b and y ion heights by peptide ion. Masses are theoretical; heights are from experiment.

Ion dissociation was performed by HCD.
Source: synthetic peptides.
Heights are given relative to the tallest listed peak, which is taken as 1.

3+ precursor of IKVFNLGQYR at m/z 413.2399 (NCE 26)
(175.119,0.050) <y1+>
(242.186,0.040) <b2+>
(301.687,0.020) <b5++>
(318.677,0.030) <y5++>
(338.182,0.190) <y2+>
(341.255,0.020) <b3+>
(466.241,0.270) <y3+>
(488.323,0.030) <b4+>
(523.262,1.000) <y4+>
(562.814,0.120) <y9++>
(602.366,0.110) <b5+>
(636.346,0.130) <y5+>
(750.389,0.040) <y6+>
(772.472,0.010) <b7+>
(897.458,0.040) <y7+>
(996.526,0.010) <y8+>

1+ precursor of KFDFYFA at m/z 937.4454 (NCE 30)
(237.123,0.230) <y2+>
(276.171,0.250) <b2+>
(391.198,0.880) <b3+>
(538.266,0.740) <b4+>
(701.329,1.000) <b5+>
(848.398,0.570) <b6+>

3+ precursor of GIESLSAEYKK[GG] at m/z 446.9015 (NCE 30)
(131.081,0.170) <y1++>
(171.113,0.700) <b2+>
(261.156,0.320) <y1+>
(276.661,0.010) <y3++>
(300.155,0.070) <b3+>
(341.182,0.060) <y4++>
(376.701,0.040) <y5++>
(387.187,0.030) <b4+>
(389.251,0.520) <y2+>
(420.217,0.080) <y6++>
(476.759,0.050) <y7++>
(520.275,0.010) <y8++>
(552.314,0.680) <y3+>
(584.796,0.010) <y9++>
(681.357,0.500) <y4+>
(752.394,0.520) <y5+>
(839.426,1.000) <y6+>
(952.510,0.100) <y7+>
(1039.542,0.020) <y8+>

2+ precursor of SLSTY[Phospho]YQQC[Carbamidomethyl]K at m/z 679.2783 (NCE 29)
(147.113,0.080) <y1+>
(201.123,0.450) <b2+>
(288.155,0.100) <b3+>
(307.143,0.180) <y2+>
(435.202,0.120) <y3+>
(485.180,0.020) <y6++>
(535.704,0.160) <y7++>
(563.261,0.120) <y4+>
(579.220,0.440) <y8++>
(632.233,0.020) <b5+>
(635.762,0.030) <y9++>
(726.324,0.460) <y5+>
(969.354,0.570) <y6+>
(1070.401,0.350) <y7+>
(1157.433,1.000) <y8+>

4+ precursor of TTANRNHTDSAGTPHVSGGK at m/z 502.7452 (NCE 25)
(203.103,0.200) <b2+>
(341.188,0.400) <y7++>
(348.188,0.200) <y4+>
(398.196,0.400) <b7++>
(447.256,0.300) <y5+>
(448.720,0.400) <b8++>
(499.257,0.300) <y11++>
(506.234,0.200) <b9++>
(521.242,0.400) <b15+++>
(554.264,0.100) <b16+++>
(556.770,0.300) <y12++>
(584.315,0.100) <y6+>
(602.626,1.000) <y18+++>
(607.294,0.300) <y13++>
(613.779,0.200) <b12++>
(621.289,0.300) <b19+++>
(664.303,0.300) <b13++>
(681.368,0.200) <y7+>

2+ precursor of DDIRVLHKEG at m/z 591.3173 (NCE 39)
(205.082,0.030) <y2+>
(231.061,0.120) <b2+>
(300.161,0.020) <b5++>
(333.177,0.880) <y3+>
(344.145,0.060) <b3+>
(425.233,0.140) <b7++>
(470.236,0.210) <y4+>
(476.290,0.590) <y8++>
(489.280,1.000) <b8++>
(500.246,0.510) <b4+>
(533.804,0.040) <y9++>
(553.801,0.550) <b9++>
(583.320,0.050) <y5+>
(599.315,0.440) <b5+>
(682.388,0.040) <y6+>
(712.399,0.940) <b6+>
(838.489,0.050) <y7+>
(849.458,0.880) <b7+>
(951.573,0.020) <y8+>
(977.553,0.060) <b8+>